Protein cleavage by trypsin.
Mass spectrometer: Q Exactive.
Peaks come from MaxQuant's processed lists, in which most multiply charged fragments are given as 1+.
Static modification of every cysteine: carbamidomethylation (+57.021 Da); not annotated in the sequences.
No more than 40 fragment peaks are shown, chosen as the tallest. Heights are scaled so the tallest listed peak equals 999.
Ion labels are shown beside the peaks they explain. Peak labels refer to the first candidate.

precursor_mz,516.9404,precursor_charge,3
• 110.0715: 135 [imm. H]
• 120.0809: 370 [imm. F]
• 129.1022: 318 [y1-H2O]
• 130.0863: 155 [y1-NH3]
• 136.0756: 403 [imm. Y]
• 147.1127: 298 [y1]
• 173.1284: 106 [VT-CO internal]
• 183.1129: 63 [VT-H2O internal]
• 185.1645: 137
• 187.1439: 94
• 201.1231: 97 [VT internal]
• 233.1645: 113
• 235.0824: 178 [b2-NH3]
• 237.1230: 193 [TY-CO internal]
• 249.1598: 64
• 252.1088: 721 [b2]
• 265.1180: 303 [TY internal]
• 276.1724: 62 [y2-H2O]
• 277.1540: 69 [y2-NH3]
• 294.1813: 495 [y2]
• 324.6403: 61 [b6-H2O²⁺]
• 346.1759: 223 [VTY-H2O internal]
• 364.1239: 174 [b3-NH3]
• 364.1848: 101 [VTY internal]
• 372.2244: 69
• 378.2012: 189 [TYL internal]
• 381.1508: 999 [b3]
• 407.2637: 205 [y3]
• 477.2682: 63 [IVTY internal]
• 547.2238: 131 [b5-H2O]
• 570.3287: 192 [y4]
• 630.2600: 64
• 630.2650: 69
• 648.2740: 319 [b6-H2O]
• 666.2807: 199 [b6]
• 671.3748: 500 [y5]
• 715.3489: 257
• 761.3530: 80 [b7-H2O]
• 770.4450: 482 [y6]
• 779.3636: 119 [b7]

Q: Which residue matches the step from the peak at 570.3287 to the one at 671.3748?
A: For a gap of 101.0461, the match is threonine (T), with residue mass 101.0477.

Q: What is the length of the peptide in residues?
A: Number of residues: 13.

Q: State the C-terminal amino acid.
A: Lysine, written K.

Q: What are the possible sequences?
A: NHEPSTIVTYLFK (confident)

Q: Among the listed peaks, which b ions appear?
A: b2, b3, b6 and b7.

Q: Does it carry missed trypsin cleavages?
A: None.

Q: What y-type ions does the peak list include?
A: y1, y2, y3, y4, y5 and y6.

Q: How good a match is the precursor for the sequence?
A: Error +0.6 ppm vs. calculated m/z 516.9401.